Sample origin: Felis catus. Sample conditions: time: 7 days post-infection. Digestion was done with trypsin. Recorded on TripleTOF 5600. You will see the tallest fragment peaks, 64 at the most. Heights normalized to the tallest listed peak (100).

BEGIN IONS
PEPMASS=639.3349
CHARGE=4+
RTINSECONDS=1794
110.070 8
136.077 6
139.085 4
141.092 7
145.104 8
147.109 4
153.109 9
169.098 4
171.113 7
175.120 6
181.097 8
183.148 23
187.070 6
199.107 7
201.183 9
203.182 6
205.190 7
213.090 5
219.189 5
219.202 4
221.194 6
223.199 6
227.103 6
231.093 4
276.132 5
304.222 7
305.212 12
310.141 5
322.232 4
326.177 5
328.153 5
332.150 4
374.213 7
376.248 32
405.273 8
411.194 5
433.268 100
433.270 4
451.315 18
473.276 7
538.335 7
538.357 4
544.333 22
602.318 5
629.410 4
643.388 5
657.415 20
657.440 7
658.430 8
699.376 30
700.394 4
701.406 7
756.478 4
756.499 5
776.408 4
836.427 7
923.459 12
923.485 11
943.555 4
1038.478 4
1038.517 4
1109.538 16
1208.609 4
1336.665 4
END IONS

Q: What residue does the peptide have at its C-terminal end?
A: Arginine (R).

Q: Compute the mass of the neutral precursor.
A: 2553.310 Da = 4 × (m/z − 1.00728).

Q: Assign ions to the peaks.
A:
175.120: y1
374.213: y3
473.276: y4
602.318: y5
699.376: y6
836.427: y7
923.459: y8
1038.478: y9
1109.538: y10
1208.609: y11
1336.665: y12
433.270: b1
405.273: a1
110.070: imm. H
305.212: whole tag

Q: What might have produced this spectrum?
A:
- (+304.21)-QPIPTETFQVADSHPEVAQR (prob. 0.99)

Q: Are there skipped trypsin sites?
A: None.

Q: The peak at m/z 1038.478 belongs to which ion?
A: m/z 1038.478 represents y9, namely the last 9 residues (DSHPEVAQR), charge 1+.

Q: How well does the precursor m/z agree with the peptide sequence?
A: A theoretical m/z of 639.3355 puts the error at -1.0 ppm.